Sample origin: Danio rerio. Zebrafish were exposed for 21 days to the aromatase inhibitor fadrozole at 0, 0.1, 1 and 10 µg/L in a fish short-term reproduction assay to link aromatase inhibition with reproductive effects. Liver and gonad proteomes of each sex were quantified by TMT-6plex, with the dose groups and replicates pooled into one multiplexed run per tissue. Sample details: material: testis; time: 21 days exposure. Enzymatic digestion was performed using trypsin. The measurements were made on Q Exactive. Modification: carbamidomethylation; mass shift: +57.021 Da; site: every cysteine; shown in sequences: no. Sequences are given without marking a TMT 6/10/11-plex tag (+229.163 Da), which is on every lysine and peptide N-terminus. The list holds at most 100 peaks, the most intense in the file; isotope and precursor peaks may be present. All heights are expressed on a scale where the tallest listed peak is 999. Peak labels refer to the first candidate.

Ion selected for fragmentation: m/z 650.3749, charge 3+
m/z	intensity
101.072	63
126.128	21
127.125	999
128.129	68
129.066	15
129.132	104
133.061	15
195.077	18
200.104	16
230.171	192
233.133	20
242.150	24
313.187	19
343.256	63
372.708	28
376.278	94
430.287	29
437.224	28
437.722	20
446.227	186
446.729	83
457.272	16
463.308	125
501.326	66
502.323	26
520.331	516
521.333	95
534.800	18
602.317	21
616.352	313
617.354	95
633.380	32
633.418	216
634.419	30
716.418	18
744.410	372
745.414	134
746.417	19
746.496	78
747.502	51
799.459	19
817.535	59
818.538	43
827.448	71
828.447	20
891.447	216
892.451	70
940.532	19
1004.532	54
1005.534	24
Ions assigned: y1 +K 376.278, y2 +S 463.308, y3 +G 520.331, y4 +L 633.418, y5 +L 746.496, y6 +A 817.535, b1 +L 343.256, b2 +S 430.287, b3 +A 501.326, b4 +D 616.352, b5 +Q 744.410, b6 +M[Oxidation] 891.447, b7 +L 1004.532, y3-H2O 502.323, b6-CH4SO 827.448, b7-CH4SO 940.532, a5 716.418, internal-QA 200.104, internal-LQ 242.150, internal-LQA 313.187, imm(Q) 101.072, tag ion 230.171, reporter 126.128, reporter 127.125, reporter 128.129, reporter 129.132, y3 iso1 521.333, b4 iso1 617.354, y4 iso1 634.419, b5 iso1 745.414, b5 iso2 746.417, y5 iso1 747.502, y6 iso1 818.538, b6-CH4SO iso1 828.447, b6 iso1 892.451, b7 iso1 1005.534
Candidate: LSADQM[Oxidation]LQALLGSK [99%]
Theoretical neutral mass: 1948.1069 Da
Precursor mass error: -2.1 ppm
Organism: Danio rerio
Neutral mass: 1948.103 Da
Order not shown by the fragments: none